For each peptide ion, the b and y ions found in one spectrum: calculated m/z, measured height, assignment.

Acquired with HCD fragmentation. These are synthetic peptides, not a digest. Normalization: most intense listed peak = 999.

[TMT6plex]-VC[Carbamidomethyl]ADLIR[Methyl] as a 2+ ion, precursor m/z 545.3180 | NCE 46
189.135=949 (y1)
302.219=50 (y2)
329.239=250 (b1)
415.303=390 (y3)
489.269=180 (b2)
530.330=20 (y4)
560.306=100 (b3)
601.367=40 (y5)
675.333=999 (b4)
761.397=70 (y6)
788.417=100 (b5)

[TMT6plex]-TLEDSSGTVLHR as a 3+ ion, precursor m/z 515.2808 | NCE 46
156.593=40 (y2²⁺)
175.119=999 (y1)
312.178=240 (y2)
331.218=599 (b1)
425.262=420 (y3)
428.735=30 (y8²⁺)
444.302=609 (b2)
524.330=210 (y4)
573.345=470 (b3)
625.378=80 (y5)
682.399=200 (y6)
685.362=90 (b11²⁺)
688.371=729 (b4)
769.432=80 (y7)
775.404=120 (b5)
862.436=20 (b6)
919.457=30 (b7)

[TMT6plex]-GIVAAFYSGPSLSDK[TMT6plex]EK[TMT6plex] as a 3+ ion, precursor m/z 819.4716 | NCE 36
287.192=123 (b1)
376.276=614 (y1)
400.276=491 (b2)
431.792=999 (y3²⁺)
489.305=88 (y4²⁺)
499.344=403 (b3)
505.318=88 (y2)
532.821=88 (y5²⁺)
570.381=666 (b4)
589.363=70 (y6²⁺)
641.418=789 (b5)
681.406=456 (y8²⁺)
709.916=526 (y9²⁺)
753.432=403 (y10²⁺)
788.487=683 (b6)
834.964=123 (y11²⁺)
862.576=280 (y3)
908.498=245 (y12²⁺)
944.017=315 (y13²⁺)
951.550=403 (b7)
977.603=88 (y4)
979.535=245 (y14²⁺)
1029.070=263 (y15²⁺)
1038.582=228 (b8)
1041.070=140 (b16²⁺)
1064.635=298 (y5)
1095.604=105 (b9)
1361.804=123 (y8)
1418.826=140 (y9)

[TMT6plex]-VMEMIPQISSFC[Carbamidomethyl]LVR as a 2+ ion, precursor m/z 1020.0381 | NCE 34
175.119=217 (y1)
329.239=521 (b1)
460.279=217 (b2)
589.322=521 (b3)
720.362=869 (b4)
833.446=999 (b5)
868.435=87 (y7)
1058.558=43 (b7)
1206.630=825 (y10)
1319.714=87 (y11)
1450.755=87 (y12)
1710.838=43 (y14)

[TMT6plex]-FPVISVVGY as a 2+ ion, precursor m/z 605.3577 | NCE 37
182.081=241 (y1)
239.103=220 (y2)
338.171=33 (y3)
377.239=373 (b1)
474.291=55 (b2)
573.360=812 (b3)
686.444=439 (b4)
773.476=999 (b5)
872.544=384 (b6)
971.613=66 (b7)
1028.634=33 (b8)

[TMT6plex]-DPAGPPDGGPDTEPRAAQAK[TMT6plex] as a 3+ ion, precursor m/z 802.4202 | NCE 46
345.197=999 (b1)
376.276=170 (y1)
442.250=150 (b2)
447.313=150 (y2)
485.803=360 (y7²⁺)
513.287=210 (b3)
550.325=10 (y8²⁺)
570.308=330 (b4)
575.371=70 (y3)
600.849=150 (y9²⁺)
646.409=80 (y4)
667.361=30 (b5)
717.446=110 (y5)
735.399=10 (y12²⁺)
763.910=120 (y13²⁺)
764.414=80 (b6)
821.423=20 (y14²⁺)
869.950=30 (y15²⁺)
879.441=70 (b7)
880.426=20 (b16²⁺)
918.476=10 (y16²⁺)
936.462=10 (b8)
970.600=80 (y7)
993.484=30 (b9)
1031.032=10 (y19²⁺)
1200.690=30 (y9)
1526.812=10 (y13)

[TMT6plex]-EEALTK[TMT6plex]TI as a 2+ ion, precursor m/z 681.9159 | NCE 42
233.150=20 (y2)
359.213=649 (b1)
488.255=909 (b2)
559.292=999 (b3)
565.845=220 (b6²⁺)
590.407=320 (y3)
616.369=90 (b7²⁺)
672.377=649 (b4)
691.455=410 (y4)
773.424=350 (b5)
804.539=160 (y5)
875.576=160 (y6)
1004.619=150 (y7)

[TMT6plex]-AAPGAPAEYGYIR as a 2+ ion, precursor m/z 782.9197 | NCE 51
175.119=430 (y1)
288.203=60 (y2)
301.207=999 (b1)
372.244=450 (b2)
451.266=20 (y3)
469.297=30 (b3)
508.288=40 (y4)
526.319=280 (b4)
597.356=330 (b5)
671.351=90 (y5)
694.409=10 (b6)
765.446=30 (b7)
800.394=10 (y6)
871.431=20 (y7)
894.488=30 (b8)
968.484=20 (y8)